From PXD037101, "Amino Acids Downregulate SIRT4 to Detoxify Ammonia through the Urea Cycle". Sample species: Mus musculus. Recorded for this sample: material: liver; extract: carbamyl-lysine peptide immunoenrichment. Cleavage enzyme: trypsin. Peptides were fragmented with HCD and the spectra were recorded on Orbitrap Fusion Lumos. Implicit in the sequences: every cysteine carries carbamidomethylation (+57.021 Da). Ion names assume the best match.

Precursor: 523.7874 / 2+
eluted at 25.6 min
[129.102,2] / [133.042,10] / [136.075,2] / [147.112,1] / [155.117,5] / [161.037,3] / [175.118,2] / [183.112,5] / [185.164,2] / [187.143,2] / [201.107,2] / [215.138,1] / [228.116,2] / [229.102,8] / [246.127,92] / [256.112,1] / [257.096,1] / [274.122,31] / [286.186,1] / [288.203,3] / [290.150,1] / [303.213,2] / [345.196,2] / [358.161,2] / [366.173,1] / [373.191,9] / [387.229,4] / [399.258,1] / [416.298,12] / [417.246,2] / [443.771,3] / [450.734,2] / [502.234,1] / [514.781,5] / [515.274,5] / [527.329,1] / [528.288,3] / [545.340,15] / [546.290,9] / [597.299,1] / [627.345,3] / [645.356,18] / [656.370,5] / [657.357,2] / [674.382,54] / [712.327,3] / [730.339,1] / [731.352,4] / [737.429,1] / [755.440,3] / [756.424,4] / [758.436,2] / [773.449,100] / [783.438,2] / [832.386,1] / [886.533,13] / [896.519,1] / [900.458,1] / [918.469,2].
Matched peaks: y1 +K 147.112 | y2 +R 303.213 | y3 +L 416.298 | y4 +E 545.340 | y5 +E 674.382 | y6 +V 773.449 | y6++ 387.229 | y7 +L 886.533 | y7++ 443.771 | b2 +CL 274.122 | b3 +V 373.191 | b4 +E 502.234 | b7 +ELR 900.458 | b7++ 450.734 | y1-H2O 129.102 | y2-NH3 286.186 | y4-H2O 527.329 | y5-H2O 656.370 | y5-NH3 657.357 | y6-H2O 755.440 | y6-NH3 756.424 | b2-H2O 256.112 | a1 133.042 | a2 246.127 | a3 345.196 | p-H2O++ 514.781 | p-NH3++ 515.274 | int(VEE) 358.161
Best candidate: CLVEELRK
P(correct): 0.99
Calculated mass: 1045.5590 Da | Error: +1.2 ppm | Intensity explained: 80% | Bond coverage: 7 of 7 | Precursor neutral mass: 1045.560 Da | Stretches of unproven order: none